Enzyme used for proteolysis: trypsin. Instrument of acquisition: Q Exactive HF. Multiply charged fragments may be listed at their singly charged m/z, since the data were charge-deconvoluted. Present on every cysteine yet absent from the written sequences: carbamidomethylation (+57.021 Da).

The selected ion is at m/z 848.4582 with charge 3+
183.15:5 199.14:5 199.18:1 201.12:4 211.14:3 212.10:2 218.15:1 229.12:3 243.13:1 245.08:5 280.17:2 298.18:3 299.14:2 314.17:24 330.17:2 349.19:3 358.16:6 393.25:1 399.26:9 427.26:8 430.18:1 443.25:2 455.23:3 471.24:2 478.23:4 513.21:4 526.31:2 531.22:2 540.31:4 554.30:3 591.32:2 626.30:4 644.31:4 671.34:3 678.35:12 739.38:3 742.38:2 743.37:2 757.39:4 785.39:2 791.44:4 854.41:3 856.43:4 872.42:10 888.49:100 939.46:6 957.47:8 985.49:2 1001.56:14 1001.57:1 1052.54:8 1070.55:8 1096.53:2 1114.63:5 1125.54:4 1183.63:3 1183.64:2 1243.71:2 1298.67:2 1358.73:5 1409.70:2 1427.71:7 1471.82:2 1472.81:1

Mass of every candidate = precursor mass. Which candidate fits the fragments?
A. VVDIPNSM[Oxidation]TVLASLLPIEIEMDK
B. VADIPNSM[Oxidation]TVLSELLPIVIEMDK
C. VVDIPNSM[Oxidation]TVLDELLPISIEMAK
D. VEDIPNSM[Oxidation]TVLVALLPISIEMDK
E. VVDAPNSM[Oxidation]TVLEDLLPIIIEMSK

C - VVDIPNSM[Oxidation]TVLDELLPISIEMAK. How many b and y ions does each candidate match? 6 for A, 0 for B, 15 for C, 1 for D and 2 for E.

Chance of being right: 90%
Fragment assignments: 218.15 (y2) | 349.19 (y3) | 478.23 (y4) | 591.32 (y5) | 678.35 (y6) | 791.44 (y7) | 888.49 (y8) | 1001.57 (y9) | 1243.71 (y11) | 1358.73 (y12) | 1471.82 (y13) | 199.14 (b2) | 314.17 (b3) | 427.26 (b4) | 872.42 (b8) | 201.12 (y2-NH3) | 671.34 (y12-NH3++) | 854.41 (b8-H2O) | 399.26 (a4) | 183.15 (IP-CO internal) | 211.14 (IP internal) | 212.10 (PN internal) | 229.12 (DI internal) | 243.13 (EL internal) | 245.08 (DE internal) | 280.17 (PIS-H2O internal) | 298.18 (PIS internal) | 299.14 (PNS internal) | 330.17 (SIE internal) | 358.16 (LDE internal) | 443.25 (ISIE internal) | 471.24 (LDEL internal) | 540.31 (PISIE internal)